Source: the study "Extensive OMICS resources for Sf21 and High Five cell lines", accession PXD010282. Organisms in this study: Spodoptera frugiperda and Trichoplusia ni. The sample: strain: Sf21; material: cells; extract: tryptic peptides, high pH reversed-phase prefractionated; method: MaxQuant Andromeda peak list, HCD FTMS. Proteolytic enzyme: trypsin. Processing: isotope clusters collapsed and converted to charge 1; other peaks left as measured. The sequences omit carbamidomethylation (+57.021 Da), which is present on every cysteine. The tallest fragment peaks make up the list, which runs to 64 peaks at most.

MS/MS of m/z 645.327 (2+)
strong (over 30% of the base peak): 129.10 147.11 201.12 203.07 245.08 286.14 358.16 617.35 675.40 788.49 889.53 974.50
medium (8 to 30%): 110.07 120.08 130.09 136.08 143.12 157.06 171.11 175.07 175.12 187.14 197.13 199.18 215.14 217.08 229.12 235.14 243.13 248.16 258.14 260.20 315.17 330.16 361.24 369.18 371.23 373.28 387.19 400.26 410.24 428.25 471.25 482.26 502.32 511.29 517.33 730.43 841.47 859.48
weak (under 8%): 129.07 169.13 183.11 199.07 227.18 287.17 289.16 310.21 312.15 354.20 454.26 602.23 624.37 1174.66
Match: SDIDELN(deam)ELLK (confident)
Theoretical neutral mass: 1288.6398 Da
Bond coverage: 9 of 10
Protein: Calcyclin-binding protein (LOC118271747, A0A2H1X061)
Organism: Spodoptera frugiperda
Observed mass: 1288.639 Da
Residues whose order the peaks leave open: S1-D2
Explained peaks:
ion	m/z
y1-H2O	129.10
y1-NH3	130.09
y1	147.11
a2	175.07
b2	203.07
y2	260.20
int. IDE	358.16
y3	373.28
int. IDEL	471.25
y4	502.32
y5	617.35
y6	730.43
y7-H2O	841.47
y7	859.48
y8	974.50